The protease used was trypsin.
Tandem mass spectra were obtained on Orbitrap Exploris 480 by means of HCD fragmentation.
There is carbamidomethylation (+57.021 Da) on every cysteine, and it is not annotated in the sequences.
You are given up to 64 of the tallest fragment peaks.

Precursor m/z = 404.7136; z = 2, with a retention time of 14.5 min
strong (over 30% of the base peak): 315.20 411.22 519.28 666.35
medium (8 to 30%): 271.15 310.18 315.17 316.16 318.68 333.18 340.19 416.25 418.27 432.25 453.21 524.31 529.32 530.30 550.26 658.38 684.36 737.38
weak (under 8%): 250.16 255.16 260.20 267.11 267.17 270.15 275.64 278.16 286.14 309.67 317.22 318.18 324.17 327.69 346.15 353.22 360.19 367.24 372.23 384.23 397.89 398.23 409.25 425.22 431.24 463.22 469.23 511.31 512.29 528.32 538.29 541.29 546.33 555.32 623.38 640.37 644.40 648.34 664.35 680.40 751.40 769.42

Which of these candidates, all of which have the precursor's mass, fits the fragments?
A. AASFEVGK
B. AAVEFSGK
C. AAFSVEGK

Chosen: C (AAFSVEGK). Looking at matched b and y ions, we get 3 for A, 2 for B and 5 for C.

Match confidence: very strong, 99%
Marked peaks: 333.18 -> y3 +EGK; 432.25 -> y4 +V; 519.28 -> y5 +S; 666.35 -> y6 +F; 737.38 -> y7 +A; 315.17 -> y3-18; 648.34 -> y6-18; 360.19 -> y7-18^2; 463.22 -> int(FSVE)